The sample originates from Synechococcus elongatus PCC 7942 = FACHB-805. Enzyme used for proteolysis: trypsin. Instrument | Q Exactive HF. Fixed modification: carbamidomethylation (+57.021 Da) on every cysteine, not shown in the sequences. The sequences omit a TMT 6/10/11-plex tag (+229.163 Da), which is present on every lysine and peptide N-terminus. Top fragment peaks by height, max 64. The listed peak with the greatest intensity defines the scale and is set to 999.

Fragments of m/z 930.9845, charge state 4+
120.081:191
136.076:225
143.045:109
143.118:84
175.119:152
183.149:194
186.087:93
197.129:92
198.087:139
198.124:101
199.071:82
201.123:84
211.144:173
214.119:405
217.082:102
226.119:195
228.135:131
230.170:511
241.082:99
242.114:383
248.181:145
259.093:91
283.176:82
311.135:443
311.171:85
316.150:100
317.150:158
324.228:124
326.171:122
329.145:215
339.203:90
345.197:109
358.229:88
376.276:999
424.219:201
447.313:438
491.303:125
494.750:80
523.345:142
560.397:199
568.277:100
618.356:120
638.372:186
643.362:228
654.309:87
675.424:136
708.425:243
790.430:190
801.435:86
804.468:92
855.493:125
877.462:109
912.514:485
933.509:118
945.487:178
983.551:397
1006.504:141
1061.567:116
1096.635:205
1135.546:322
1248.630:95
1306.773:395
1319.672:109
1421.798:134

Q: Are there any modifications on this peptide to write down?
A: The answer is no.

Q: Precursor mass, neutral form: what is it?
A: The value is 3719.909 Da, the product of (m/z − 1.00728) and 4.

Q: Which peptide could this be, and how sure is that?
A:
1. QLGDFSEELANLDNLELTEISVQEEDLAK, probability 0.99

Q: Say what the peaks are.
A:
  376.28 y1
  447.31 y2
  560.40 y3
  675.42 y4
  804.47 y5
  933.51 y6
  1061.57 y7
  358.23 b1
  643.36 b4
  790.43 b5
  877.46 b6
  1006.50 b7
  1135.55 b8
  1248.63 b9
  1319.67 b10
  120.08 immonium F
  230.17 whole tag

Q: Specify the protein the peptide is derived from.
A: ATPase (Synpcc7942_2071, Q31LG8), residues 188 to 216; the same sequence is also encoded elsewhere (other genes: 1).

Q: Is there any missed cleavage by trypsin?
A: Missed sites: 0.

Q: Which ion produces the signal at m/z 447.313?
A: It is y2 at m/z 447.313: the last 2 residues (AK), charge 1+.